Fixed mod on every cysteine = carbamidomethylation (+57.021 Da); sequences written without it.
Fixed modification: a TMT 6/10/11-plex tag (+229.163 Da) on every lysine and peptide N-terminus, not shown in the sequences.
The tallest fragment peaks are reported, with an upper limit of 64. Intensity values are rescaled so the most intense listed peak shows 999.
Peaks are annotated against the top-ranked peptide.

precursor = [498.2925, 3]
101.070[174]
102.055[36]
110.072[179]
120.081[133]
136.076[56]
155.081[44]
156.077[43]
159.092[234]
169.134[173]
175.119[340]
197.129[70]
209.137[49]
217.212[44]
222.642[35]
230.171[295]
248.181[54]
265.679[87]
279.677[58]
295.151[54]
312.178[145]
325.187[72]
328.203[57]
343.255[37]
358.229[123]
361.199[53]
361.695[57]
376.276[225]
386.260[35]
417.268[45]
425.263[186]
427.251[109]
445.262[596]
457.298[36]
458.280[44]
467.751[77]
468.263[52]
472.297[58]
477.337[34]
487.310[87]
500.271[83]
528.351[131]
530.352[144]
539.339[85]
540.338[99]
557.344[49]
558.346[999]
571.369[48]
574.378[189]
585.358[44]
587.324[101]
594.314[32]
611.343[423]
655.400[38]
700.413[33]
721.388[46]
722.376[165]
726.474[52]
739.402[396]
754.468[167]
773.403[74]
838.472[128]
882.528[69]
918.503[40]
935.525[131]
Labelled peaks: 175.119 y1 +R | 312.178 y2 +H | 425.263 y3 +L | 611.343 y4 +W | 739.402 y5 +Q | 838.472 y6 +V | 935.525 y7 +P | 468.263 y7^2 | 358.229 b1 +Q | 445.262 b2 +S | 558.346 b3 +L | 655.400 b4 +P | 754.468 b5 +V | 882.528 b6 +Q | 295.151 y2-NH3 | 594.314 y4-NH3 | 722.376 y5-NH3 | 361.695 y5-NH3^2 | 918.503 y7-NH3 | 427.251 b2-H2O | 540.338 b3-H2O | 417.268 a2 | 530.352 a3 | 726.474 a5 | 169.134 int. PV-CO | 197.129 int. PV | 325.187 int. PVQ | 101.070 imm(Q) | 110.072 imm(H) | 159.092 imm(W) | 230.171 intact tag
Sequences that fit:
- QSLPVQWLHR | almost certain, 99%
Modifications: only the fixed ones; Formula: C66[13C]4H110N19[15N]O16; Precursor error: +2.9 ppm; Share of listed intensity explained: 72%; Protein match: E3 ubiquitin-protein ligase listerin (Ltn1, F1M9Q3); Location: 991-1000; Taxon: Rattus norvegicus; Observed mass: 1491.856 Da; Order not fixed by the main ion series: none

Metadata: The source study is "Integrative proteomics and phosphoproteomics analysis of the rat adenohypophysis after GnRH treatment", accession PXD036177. Sample organism: Rattus norvegicus. Experimental condition: material: adenohypophysis; multiplexed conditions: negative control and GnRH (gonadorelin) treated. Proteolytic enzyme: trypsin. Fragmentation: HCD; instrument: Q Exactive HF.